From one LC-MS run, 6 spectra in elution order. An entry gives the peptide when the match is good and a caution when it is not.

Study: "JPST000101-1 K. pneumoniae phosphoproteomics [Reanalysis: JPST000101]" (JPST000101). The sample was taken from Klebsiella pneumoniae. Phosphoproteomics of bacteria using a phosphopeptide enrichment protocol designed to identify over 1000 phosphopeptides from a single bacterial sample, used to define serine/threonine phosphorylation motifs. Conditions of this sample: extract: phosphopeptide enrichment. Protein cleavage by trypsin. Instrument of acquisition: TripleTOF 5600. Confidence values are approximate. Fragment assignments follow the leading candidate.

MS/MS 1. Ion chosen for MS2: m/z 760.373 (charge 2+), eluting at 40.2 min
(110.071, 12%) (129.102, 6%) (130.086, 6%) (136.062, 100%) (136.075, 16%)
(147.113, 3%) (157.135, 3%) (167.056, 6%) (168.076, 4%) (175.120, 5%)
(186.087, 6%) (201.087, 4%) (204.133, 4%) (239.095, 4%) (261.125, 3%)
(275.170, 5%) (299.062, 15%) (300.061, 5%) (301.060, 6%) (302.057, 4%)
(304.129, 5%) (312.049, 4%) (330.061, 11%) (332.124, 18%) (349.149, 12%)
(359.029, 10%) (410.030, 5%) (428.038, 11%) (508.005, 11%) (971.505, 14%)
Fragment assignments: 147.113 = y(1) +K, 204.133 = y(2) +G, 275.170 = y(3) +A, 971.505 = y(10), 186.087 = b(2) +QG, 349.149 = b(3) +Y, 129.102 = y(1)-H2O, 130.086 = y(1)-NH3, 168.076 = b(2)-H2O, 332.124 = b(3)-NH3, 136.075 = immonium Y
Interpretation: QGYAEPSLAQAEAGK
Estimated confidence: very likely
Modified residues: none | Elemental formula: C65H102N18O24 | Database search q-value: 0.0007

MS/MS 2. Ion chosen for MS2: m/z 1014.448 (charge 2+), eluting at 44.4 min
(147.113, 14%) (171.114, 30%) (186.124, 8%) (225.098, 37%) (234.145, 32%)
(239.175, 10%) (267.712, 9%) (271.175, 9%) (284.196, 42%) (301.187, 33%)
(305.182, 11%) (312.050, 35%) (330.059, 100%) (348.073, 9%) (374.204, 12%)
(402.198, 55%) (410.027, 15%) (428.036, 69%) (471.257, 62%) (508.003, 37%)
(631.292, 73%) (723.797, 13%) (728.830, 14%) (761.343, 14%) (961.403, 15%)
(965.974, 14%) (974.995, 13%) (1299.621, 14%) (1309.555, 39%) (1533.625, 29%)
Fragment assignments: 147.113 = y(1) +K, 234.145 = y(2) +S, 305.182 = y(3) +A, 171.114 = b(2) +VA, 284.196 = b(3) +L, 1299.621 = b(13), 374.204 = y(4)-H3PO4, 471.257 = y(5)-H3PO4, 631.292 = y(6)-H3PO4, 961.403 = y(10)-H3PO4, 1309.555 = y(13)-H3PO4, 1533.625 = y(15)-H3PO4, 225.098 = internal SH
Interpretation: VALLSHSNFGSADC[+57.0215]PS[+79.9663]ASK
Estimated confidence: near certain
Modified residues: carbamidomethylation on C14 and phosphorylation on S16 | Elemental formula: C82H131N24O32PS | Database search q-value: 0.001

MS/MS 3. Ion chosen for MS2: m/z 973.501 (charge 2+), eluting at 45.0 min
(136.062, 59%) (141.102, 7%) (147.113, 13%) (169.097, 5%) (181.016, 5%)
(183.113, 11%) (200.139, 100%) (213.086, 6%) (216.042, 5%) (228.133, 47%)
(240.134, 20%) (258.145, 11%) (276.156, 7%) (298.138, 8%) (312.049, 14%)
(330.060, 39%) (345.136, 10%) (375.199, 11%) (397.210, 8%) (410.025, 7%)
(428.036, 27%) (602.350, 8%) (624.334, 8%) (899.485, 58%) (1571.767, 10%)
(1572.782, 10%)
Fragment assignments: 147.113 = y(1) +K, 276.156 = y(2) +E, 602.350 = y(5) +VQV, 899.485 = y(8) +PAE, 228.133 = b(2) +NI, 375.199 = b(3) +F, 1571.767 = b(15), 258.145 = y(2)-H2O, 200.139 = a(2), 141.102 = internal PA-CO, 169.097 = internal PA, 298.138 = internal PAE, 397.210 = internal PAEV, 624.334 = internal PAEVQV, 1572.782 = b(15) M+1
Interpretation: NIFSGAEEAKPAEVQVEK
Estimated confidence: very likely
Modified residues: none | Elemental formula: C85H136N22O30 | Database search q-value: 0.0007

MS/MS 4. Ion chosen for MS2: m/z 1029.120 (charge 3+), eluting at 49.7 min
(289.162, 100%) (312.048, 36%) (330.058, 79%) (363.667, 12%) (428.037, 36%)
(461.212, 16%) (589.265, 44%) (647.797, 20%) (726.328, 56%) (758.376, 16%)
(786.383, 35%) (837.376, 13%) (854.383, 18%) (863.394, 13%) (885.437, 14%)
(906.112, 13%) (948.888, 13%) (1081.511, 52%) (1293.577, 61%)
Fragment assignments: 289.162 = y(2) +NR, 461.212 = y(4) +GD, 589.265 = y(5) +Q, 726.328 = y(6) +H, 363.667 = y(6)++, 854.383 = y(7) +Q, 1081.511 = y(10) +GAV, 1293.577 = y(12) +PD, 786.383 = b(7), 885.437 = b(8) +V
Interpretation: VLSDSHFVFYNNTTS[+79.9663]PDGAVQHQGDNR
Estimated confidence: likely
Other possibilities: VLSDSHFVFYNNT[+79.9663]TSPDGAVQHQGDNR [long shot]; VLSDSHFVFYNNTT[+79.9663]SPDGAVQHQGDNR [long shot]; VLSDSHFVFY[+79.9663]NNTTSPDGAVQHQGDNR [long shot]
These differ only in where the modification sits.

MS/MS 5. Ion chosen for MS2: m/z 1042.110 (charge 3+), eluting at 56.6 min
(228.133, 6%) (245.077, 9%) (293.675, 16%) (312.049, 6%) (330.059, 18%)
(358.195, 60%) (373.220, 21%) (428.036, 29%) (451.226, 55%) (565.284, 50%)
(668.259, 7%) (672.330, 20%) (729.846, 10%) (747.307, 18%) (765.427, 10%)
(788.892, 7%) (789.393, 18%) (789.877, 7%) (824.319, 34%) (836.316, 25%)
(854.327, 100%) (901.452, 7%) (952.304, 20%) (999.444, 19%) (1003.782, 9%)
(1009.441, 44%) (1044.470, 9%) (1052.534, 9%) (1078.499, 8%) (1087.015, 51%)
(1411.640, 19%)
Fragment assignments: 373.220 = y(3) +PTR, 293.675 = y(5)++ +GR, 358.195 = y(6)++ +E, 901.452 = y(8) +AD, 451.226 = y(8)++, 565.284 = y(10)++ +LD, 672.330 = y(12)++ +VD, 729.846 = y(13)++ +D, 1087.015 = y(19)++, 952.304 = b(8), 999.444 = y(9)-NH3, 1078.499 = y(19)-NH3++, 668.259 = b(6)-H3PO4, 854.327 = b(8)-H3PO4, 1009.441 = p-H3PO4+++, 228.133 = internal IN, 245.077 = internal DE
Interpretation: [-17.0265]-QS[+79.9663]SERDADPQINFDDVDLDADEGRPTR
Estimated confidence: toss-up
Other possibilities: [-17.0265]-QSS[+79.9663]ERDADPQINFDDVDLDADEGRPTR [toss-up]
These differ only in where the modification sits.

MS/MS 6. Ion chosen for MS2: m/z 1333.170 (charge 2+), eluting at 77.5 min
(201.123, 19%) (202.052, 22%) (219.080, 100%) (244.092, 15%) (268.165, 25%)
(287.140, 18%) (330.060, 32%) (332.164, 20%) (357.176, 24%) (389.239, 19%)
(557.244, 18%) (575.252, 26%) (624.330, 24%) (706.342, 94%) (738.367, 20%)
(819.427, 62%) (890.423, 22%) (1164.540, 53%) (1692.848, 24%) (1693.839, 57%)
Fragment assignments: 389.239 = y(3) +LEK, 706.342 = y(6) +GME, 819.427 = y(7) +I, 1164.540 = y(10) +SEE, 1692.848 = y(16), 219.080 = b(2) +AM[+15.9949], 332.164 = b(3) +L, 575.252 = b(5) +QD, 268.165 = b(3)-CH4SO, 557.244 = b(5)-H2O, 201.123 = internal TV, 244.092 = internal QD, 357.176 = internal LQD
Interpretation: AM[+15.9949]LQDIATLTGGTVISEEIGMELEK
Estimated confidence: very likely
Modified residues: oxidation on M2 | Elemental formula: C113H193N27O42S2 | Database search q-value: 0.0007